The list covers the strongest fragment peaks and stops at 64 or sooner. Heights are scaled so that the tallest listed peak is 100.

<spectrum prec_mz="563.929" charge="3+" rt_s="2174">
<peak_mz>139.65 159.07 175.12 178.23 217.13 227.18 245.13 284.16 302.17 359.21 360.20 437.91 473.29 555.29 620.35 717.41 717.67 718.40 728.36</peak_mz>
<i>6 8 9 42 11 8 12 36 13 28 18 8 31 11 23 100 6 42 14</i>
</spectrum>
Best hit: GEVDDDEGGVPFLQGR (90%)
Modified residues: none
Formula: C71H108N20O28
Calculated monoisotopic mass: 1688.7642 Da
Bond coverage: 5 of 15
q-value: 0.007
Protein: Uncharacterized protein (I4F81_010283, A0ACC3CD80)
Residues: 74-89
Neutral mass: 1688.765 Da
Interpreted peaks: y1 (175.12) | y5-NH3++ (302.17) | y6++ (359.21) | y3 (360.20) | y4 (473.29) | y5 (620.35) | y6 (717.41)

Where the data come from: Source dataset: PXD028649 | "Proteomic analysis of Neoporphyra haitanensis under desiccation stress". The sample under study is from Pyropia haitanensis. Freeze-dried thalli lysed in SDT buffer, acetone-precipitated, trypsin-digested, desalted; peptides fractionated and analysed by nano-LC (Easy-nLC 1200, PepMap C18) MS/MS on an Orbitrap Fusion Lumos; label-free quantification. Sample conditions: material: thalli; treatment: desiccation to 5% relative water content. Protease used: trypsin. Mass spectrometer Orbitrap Fusion Lumos, fragmentation HCD.